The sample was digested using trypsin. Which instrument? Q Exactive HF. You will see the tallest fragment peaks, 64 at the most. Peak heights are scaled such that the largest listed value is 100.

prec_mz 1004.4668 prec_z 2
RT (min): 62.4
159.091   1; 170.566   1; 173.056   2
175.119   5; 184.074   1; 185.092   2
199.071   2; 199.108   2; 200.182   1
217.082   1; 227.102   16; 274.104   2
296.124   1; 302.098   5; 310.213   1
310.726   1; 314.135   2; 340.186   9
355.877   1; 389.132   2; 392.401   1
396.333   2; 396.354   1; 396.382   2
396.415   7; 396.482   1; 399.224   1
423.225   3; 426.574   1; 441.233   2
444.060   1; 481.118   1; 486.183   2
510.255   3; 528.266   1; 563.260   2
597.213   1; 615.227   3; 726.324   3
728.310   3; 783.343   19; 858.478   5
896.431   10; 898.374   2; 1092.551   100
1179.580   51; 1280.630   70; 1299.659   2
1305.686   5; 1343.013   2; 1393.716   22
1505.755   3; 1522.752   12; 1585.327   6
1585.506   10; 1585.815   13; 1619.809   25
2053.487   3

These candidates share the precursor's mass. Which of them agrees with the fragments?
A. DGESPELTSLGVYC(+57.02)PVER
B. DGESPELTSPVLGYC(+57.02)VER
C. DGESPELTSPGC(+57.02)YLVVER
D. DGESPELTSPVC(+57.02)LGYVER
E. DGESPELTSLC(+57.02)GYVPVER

Result: B, DGESPELTSPVLGYC(+57.02)VER.

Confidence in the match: 99%
Annotated peaks: y1 +R = 175.119 | y4 +C(+57.02)VE = 563.260 | y5 +Y = 726.324 | y6 +G = 783.343 | y7 +L = 896.431 | y9 +PV = 1092.551 | y10 +S = 1179.580 | y11 +T = 1280.630 | y12 +L = 1393.716 | y13 +E = 1522.752 | y14 +P = 1619.809 | b2 +DG = 173.056 | b3 +E = 302.098 | b4 +S = 389.132 | b5 +P = 486.183 | b6 +E = 615.227 | b7 +L = 728.310 | b6-H2O = 597.213 | b9-H2O = 898.374 | a3 = 274.104 | internal SP = 185.092 | internal ES-H2O = 199.071 | internal PE-CO = 199.108 | internal ES = 217.082 | internal PE = 227.102 | internal ESP-H2O = 296.124 | internal PVL = 310.213 | internal ESP = 314.135 | internal PEL = 340.186 | internal LTSP = 399.224 | internal PELT = 441.233 | internal PELTS = 528.266